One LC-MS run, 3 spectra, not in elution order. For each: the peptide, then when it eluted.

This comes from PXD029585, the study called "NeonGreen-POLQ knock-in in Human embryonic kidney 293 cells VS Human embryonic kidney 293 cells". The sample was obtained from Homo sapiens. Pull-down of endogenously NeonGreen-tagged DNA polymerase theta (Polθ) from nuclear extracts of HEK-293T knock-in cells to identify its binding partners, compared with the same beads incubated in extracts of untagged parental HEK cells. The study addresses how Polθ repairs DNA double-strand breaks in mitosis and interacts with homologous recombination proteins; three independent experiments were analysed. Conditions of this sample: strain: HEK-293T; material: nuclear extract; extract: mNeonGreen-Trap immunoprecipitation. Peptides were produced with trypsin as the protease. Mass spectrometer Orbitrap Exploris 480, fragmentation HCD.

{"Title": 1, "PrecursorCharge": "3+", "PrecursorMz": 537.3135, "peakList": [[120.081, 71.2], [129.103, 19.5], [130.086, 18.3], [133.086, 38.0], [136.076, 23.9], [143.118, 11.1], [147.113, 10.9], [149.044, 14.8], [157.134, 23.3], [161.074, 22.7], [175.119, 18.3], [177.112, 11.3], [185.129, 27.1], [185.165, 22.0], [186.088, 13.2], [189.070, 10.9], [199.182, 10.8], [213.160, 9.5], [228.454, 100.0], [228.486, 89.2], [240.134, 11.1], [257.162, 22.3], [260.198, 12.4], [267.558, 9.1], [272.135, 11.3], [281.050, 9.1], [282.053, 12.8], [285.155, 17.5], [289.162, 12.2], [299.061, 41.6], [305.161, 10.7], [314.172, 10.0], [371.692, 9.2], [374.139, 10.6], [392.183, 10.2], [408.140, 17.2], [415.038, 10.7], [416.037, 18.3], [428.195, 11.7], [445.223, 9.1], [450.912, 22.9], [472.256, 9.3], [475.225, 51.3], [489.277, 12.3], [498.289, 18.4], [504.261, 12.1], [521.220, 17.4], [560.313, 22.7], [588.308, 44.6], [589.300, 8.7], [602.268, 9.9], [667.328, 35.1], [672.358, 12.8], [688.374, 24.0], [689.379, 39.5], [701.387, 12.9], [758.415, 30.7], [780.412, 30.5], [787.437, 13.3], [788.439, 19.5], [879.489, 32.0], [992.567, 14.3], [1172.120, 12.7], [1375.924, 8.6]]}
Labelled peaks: y(1) = 175.119 | y(2) = 289.162 | y(4) = 475.225 | y(5) = 588.308 | y(6) = 701.387 | y(7) = 758.415 | b(2) = 185.129 | b(3) = 314.172 | b(5) = 498.289 | y(2)-NH3 = 272.135 | a(2) = 157.134
Sequence: ALELALLQGLLGENR
Assignment confidence: 99%
Probably co-isolated: GMGGAFVLVLYDEIK (3+), giving y(1) = 147.113 | b(2) = 189.070 | y(2) = 260.198 | b(6) = 521.220 | y(5) = 667.328 | y(6) = 780.412 | y(8) = 992.567
Recorded at 99.4 min

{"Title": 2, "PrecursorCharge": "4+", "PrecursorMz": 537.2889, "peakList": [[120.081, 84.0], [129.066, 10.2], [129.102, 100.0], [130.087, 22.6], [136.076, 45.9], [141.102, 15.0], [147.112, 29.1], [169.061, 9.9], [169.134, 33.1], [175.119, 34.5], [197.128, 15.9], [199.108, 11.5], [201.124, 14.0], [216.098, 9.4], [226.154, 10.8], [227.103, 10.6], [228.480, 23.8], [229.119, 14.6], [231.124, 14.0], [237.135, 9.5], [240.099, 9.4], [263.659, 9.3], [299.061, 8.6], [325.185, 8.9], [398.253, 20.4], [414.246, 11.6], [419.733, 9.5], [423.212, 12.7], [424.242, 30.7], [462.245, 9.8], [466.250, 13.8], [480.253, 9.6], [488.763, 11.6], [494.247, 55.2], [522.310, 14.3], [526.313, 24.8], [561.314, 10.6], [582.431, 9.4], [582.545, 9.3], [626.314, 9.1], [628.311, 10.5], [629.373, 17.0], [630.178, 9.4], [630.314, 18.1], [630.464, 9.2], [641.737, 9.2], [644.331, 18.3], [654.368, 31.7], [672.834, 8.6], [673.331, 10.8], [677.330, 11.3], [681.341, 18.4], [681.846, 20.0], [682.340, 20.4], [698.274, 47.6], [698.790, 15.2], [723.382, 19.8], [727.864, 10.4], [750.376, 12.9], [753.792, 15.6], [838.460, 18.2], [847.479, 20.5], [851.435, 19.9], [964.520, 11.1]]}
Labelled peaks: y(1) = 175.119 | y(5) = 723.382 | y(6) = 851.435 | y(7) = 964.520 | y(10)++ = 626.314 | y(15)++++ = 466.250 | b(3) = 398.253 | b(4) = 526.313 | b(4)++ = 263.659 | b(5) = 654.368 | y(3)-NH3 = 414.246 | y(11)-H2O++ = 681.341 | y(11)-NH3++ = 681.846 | imm Y = 136.076
Sequence: RQLQQLQEGTLQEYQKR
Assignment confidence: 99%
Recorded at 38.0 min

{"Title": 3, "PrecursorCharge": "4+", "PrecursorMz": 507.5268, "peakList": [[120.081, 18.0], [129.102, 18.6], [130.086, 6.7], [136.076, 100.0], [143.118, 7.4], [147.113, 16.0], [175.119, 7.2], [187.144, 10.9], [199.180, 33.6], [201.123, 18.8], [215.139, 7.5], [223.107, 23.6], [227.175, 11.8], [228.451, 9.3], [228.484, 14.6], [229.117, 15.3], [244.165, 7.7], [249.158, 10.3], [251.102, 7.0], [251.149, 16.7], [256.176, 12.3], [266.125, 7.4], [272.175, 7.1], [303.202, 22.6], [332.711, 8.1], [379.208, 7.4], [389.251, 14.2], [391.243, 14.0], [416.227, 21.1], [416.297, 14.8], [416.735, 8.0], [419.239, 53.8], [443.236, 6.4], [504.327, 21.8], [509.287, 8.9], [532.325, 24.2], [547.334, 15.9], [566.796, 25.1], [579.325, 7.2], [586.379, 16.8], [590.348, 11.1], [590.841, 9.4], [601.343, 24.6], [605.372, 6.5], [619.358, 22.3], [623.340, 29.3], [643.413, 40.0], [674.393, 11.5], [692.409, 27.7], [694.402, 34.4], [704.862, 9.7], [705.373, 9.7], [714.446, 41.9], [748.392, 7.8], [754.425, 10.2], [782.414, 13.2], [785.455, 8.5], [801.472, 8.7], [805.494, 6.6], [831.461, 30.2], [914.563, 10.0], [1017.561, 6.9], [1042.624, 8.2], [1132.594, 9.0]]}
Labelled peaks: y(1) = 147.113 | y(2) = 244.165 | y(4) = 547.334 | y(5) = 694.402 | y(6) = 831.461 | y(6)++ = 416.227 | y(8) = 1017.561 | y(8)++ = 509.287 | y(9) = 1132.594 | y(9)++ = 566.796 | y(10)++ = 623.340 | y(11)++ = 704.862 | y(12)++ = 748.392 | b(2) = 256.176 | b(3) = 419.239 | b(4) = 532.325 | b(5) = 619.358 | b(6) = 782.414 | y(1)-H2O = 129.102 | y(1)-NH3 = 130.086 | b(2)-NH3++ = 120.081 | b(5)-H2O = 601.343 | a(3) = 391.243 | a(4) = 504.327 | a(6) = 754.425 | IS internal = 201.123 | SY-CO internal = 223.107 | LD internal = 229.117 | SY internal = 251.102 | imm Y = 136.076
Sequence: RVYISYLDSVHFFRPK
Assignment confidence: 99%
Probably co-isolated: LLIHQSLAGGIIGVK (3+), giving b(2) = 227.175 | y(3) = 303.202 | b(5) = 605.372 | y(7) = 643.413 | b(6) = 692.409 | y(8) = 714.446 | b(7) = 805.494 | y(10) = 914.563 | y(11) = 1042.624
Recorded at 60.5 min